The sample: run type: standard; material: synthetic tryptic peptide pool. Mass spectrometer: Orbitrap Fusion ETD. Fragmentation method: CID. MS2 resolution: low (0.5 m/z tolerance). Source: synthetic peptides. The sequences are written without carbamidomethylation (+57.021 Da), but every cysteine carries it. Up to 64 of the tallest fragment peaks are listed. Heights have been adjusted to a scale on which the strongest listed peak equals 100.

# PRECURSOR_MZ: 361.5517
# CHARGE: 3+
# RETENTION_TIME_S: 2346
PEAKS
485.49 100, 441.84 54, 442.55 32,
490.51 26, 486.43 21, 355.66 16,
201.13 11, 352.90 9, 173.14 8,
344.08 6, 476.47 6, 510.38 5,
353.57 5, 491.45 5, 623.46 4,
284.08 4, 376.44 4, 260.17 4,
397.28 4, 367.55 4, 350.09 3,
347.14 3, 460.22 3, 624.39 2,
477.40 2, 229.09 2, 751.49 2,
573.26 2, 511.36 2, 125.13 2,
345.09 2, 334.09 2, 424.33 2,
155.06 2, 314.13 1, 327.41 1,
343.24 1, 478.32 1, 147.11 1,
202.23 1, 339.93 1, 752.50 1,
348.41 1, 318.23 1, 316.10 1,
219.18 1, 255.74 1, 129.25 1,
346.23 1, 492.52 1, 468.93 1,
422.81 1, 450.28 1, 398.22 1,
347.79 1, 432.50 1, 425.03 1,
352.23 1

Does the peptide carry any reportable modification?
No modifications to list.

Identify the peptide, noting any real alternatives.
LSMQILHLK 99%

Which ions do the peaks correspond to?
173.14: a2; 201.13: b2; 260.17: y2; 355.66: precursor-H2O+++; 376.44: y6++; 397.28: y3; 398.22: y3 iso1; 441.84: y7++; 460.22: b4; 476.47: y8-H2O++; 485.49: y8++; 510.38: y4; 511.36: y4 iso1; 623.46: y5; 624.39: y5 iso1; 751.49: y6; 752.50: y6 iso1